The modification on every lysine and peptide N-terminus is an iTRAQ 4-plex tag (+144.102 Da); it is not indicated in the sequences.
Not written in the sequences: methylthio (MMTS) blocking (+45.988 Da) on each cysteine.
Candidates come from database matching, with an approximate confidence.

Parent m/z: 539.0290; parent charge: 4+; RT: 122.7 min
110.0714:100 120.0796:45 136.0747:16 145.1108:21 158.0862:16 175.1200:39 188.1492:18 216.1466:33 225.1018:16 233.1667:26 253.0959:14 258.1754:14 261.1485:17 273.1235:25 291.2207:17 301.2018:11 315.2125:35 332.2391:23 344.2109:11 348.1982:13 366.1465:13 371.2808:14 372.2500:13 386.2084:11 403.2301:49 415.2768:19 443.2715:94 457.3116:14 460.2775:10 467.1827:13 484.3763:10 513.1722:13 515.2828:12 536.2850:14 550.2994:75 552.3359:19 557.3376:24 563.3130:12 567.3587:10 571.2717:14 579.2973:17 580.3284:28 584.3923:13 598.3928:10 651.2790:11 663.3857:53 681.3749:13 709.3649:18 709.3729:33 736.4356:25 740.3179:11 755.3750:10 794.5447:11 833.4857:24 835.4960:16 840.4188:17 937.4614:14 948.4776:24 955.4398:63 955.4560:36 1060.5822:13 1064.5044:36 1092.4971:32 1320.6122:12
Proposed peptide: AVQHEMDHLDGLLFLDR - 99%
Modifications: only the fixed ones
Elemental formula: C92[13C]3H149N26[15N]O28S
Share of listed intensity explained: 61%
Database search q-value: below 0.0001
Source protein: Peptide deformylase (def-1, B7J4I1)
Protein positions: 135-151
Protein's organism: Acidithiobacillus ferrooxidans
Measured neutral mass: 2152.087 Da
Peaks accounted for: imm(H) = 110.0714 | imm(F) = 120.0796 | whole tag = 145.1108 | y1 = 175.1200 | a1 = 188.1492 | b1 = 216.1466 | y2-NH3 = 273.1235 | b2 = 315.2125 | y3-NH3 = 386.2084 | y3 = 403.2301 | a3 = 415.2768 | b3 = 443.2715 | internal HEMD = 513.1722 | y4 = 550.2994 | a4 = 552.3359 | b4-NH3 = 563.3130 | b4 = 580.3284 | y5 = 663.3857 | a5 = 681.3749 | b5 = 709.3729 | y7 = 833.4857 | b6 = 840.4188 | b7 = 955.4398 | a8 = 1064.5044 | b8 = 1092.4971 | b10 = 1320.6122

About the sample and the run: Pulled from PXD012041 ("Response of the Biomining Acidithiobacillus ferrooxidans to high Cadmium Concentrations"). Organism of origin: Acidithiobacillus ferrooxidans ATCC 53993. Recorded for this sample: strain: ATCC 53993; material: cells; itraq mix: control (114), adapted to 100 mM CdSO4 (115), 60 min shock in 75 mM CdSO4 (116). The digestion used trypsin. The experiment used TripleTOF 5600 as its mass spectrometer.